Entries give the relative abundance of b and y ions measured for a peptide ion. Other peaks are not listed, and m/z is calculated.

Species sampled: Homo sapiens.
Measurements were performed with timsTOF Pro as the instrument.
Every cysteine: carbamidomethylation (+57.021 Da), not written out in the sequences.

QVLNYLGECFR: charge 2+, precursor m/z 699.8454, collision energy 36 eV
228.134	23	b2
322.187	16	y2
341.218	17	b3
455.261	15	b4
482.218	8	y3
611.261	22	y4
618.325	10	b5
668.282	100	y5
781.366	30	y6
944.429	14	y7
1058.472	10	y8
1077.503	15	b9
1171.556	17	y9
1270.625	17	y10

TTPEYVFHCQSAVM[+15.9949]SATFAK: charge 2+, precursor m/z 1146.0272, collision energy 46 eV
365.218	58	y3
429.198	88	b4
537.303	32	y5
592.261	76	b5
624.335	100	y6
771.371	40	y7
838.398	43	b7
870.439	15	y8
941.476	14	y9
975.457	44	b8
1316.597	15	y12
1453.656	38	y13

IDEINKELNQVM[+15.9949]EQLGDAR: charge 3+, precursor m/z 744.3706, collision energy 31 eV
229.118	50	b2
246.156	46	y2
358.161	44	b3
361.183	44	y3
418.204	84	y4
421.716	47	b7 2+
468.216	64	y8 2+
471.245	43	b4
517.750	69	y9 2+
531.289	72	y5
581.780	36	y10 2+
585.288	32	b5
599.309	100	b10 2+
638.801	40	y11 2+
648.843	39	b11 2+
659.347	82	y6
695.343	46	y12 2+
713.383	11	b6
722.361	52	b12 2+
786.882	40	b13 2+
788.390	44	y7
823.912	20	y14 2+
842.425	45	b7
850.912	38	b14 2+
880.933	41	y15 2+
907.454	29	b15 2+
935.425	40	y8
937.475	19	y16 2+
955.509	26	b8
993.478	42	b17 2+
1001.997	30	y17 2+
1034.494	17	y9
1059.510	17	y18 2+
1069.552	13	b9
1197.611	11	b10
1276.595	11	y11
1296.679	6	b11
1443.715	6	b12

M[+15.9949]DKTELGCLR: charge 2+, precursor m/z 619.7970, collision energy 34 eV
263.070	21	b2
288.203	45	y2
492.212	60	b4
505.255	42	y4
618.339	84	y5
621.255	47	b5
747.382	73	y6
848.429	100	y7
951.391	60	b8
976.524	42	y8
1091.551	62	y9

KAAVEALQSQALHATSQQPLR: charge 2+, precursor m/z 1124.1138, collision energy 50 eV
370.245	39	b4
513.314	64	y4
570.325	64	b6
683.409	100	b7
728.405	59	y6
811.467	55	b8
829.453	35	y7
898.499	44	b9
900.490	56	y8
1026.558	41	b10
1037.549	35	y9
1097.595	45	b11
1150.633	18	y10
1221.670	52	y11
1347.738	15	b13
1349.728	48	y12
1436.760	18	y13
1564.819	83	y14
1677.903	17	y15

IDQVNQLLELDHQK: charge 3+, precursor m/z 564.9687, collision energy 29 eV
229.118	52	b2
275.171	37	y2
357.177	19	b3
412.230	29	y3
441.738	56	y7 2+
456.245	47	b4
527.257	46	y4
570.288	13	b5
619.330	40	y10 2+
640.341	16	y5
668.865	49	y11 2+
698.347	6	b6
732.894	28	y12 2+
769.384	100	y6
790.407	15	y13 2+
811.431	16	b7
882.468	68	y7
995.552	31	y8
1123.611	10	y9
1237.654	18	y10

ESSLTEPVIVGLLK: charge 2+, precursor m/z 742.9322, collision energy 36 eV
518.246	37	b5
529.371	45	y5
642.455	21	y6
647.288	15	b6
838.576	100	y8
967.619	27	y9
1068.666	21	y10
1181.750	28	y11